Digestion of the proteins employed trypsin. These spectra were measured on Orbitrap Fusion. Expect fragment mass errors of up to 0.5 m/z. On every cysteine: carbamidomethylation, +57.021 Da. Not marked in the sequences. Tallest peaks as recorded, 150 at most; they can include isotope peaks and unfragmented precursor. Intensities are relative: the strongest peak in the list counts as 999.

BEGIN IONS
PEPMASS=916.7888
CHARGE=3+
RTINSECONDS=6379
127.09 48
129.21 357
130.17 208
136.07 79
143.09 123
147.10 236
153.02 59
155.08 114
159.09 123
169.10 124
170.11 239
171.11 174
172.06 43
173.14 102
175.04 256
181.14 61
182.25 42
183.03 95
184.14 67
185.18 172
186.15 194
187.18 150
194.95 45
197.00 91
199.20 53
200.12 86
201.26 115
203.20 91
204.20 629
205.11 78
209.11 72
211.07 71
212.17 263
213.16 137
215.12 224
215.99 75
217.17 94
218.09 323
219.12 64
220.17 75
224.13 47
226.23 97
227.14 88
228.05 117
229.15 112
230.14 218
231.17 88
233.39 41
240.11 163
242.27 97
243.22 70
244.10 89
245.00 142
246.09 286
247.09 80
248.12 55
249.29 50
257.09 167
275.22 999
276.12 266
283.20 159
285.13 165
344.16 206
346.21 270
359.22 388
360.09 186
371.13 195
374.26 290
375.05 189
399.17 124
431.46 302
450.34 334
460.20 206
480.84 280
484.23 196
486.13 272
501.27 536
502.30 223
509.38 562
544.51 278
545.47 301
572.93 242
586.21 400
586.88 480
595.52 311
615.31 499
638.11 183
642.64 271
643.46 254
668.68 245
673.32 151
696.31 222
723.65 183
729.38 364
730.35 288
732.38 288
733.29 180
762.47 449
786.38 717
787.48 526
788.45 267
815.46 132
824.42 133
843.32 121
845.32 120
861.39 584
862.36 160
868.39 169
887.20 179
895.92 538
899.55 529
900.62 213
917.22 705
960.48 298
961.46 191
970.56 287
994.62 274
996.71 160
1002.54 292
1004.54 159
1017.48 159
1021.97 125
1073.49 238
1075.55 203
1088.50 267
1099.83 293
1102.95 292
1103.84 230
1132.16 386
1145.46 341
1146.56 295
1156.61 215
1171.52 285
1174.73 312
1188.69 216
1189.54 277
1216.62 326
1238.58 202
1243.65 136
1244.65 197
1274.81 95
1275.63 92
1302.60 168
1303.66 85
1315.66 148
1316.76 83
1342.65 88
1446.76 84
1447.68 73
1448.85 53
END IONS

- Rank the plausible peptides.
  M(ox)REIADEVGATLMVDMAHFAGLVAGK (0.99)

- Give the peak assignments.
  m/z 275.22: y3
m/z 204.20: y2
m/z 861.39: b7
m/z 509.38: b9^2
m/z 899.55: y9
m/z 615.31: y7
m/z 762.47: y8
m/z 129.21: y1-H2O
m/z 450.34: y9^2
m/z 1216.62: y12
m/z 595.52: b11^2
m/z 431.46: b7^2
m/z 960.48: b8
m/z 1102.95: b20^2
m/z 374.26: y4
m/z 732.38: b6
m/z 970.56: y10
m/z 1171.52: b11-H2O
m/z 480.84: b8^2
m/z 1189.54: b11
m/z 1088.50: b10
m/z 147.10: y1
m/z 900.62: y9 M+1
m/z 186.15: y2-H2O
m/z 961.46: b8 M+1
m/z 1302.60: b12
m/z 862.36: b7 M+1
m/z 1017.48: b9
m/z 1315.66: y13
m/z 824.42: b15^2
m/z 217.17: b3^2
m/z 1303.66: b12 M+1
m/z 1446.76: y14
m/z 1316.76: y13 M+1
m/z 1447.68: y14 M+1

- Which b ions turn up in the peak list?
  b3, b6, b7, b8, b9, b10, b11, b12, b15 and b20.

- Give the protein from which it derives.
  Serine hydroxymethyltransferase (glyA, A0R2V7), residues 245 to 270.

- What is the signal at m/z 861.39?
  The signal at m/z 861.39 corresponds to b7, namely the first 7 residues (MREIADE), charge 1+.